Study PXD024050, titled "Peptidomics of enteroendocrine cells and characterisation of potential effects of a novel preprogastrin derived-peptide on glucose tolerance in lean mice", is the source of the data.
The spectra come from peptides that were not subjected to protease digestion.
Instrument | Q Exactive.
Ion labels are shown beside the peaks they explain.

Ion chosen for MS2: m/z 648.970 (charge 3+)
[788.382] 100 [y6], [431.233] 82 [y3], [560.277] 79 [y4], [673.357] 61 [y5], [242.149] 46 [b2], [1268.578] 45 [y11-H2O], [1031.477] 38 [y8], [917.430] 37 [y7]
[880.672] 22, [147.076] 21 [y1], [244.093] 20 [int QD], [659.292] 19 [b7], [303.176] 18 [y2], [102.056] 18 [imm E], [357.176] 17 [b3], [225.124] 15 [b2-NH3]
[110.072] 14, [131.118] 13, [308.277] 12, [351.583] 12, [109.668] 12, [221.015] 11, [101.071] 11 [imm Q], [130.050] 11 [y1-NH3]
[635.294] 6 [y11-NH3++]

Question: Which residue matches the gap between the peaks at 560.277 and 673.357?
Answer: The difference is 113.080, which corresponds to leucine or isoleucine (L/I), residue mass 113.084.

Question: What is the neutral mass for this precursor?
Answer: Mass (neutral) 1943.888 Da, computed as (m/z − 1.00728) × 3.

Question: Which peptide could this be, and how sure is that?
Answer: LQDASSGPGTNEDLEQRQ, probability 0.99

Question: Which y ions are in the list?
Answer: y1, y2, y3, y4, y5, y6, y7 and y8.

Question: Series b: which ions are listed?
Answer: b2, b3 and b7.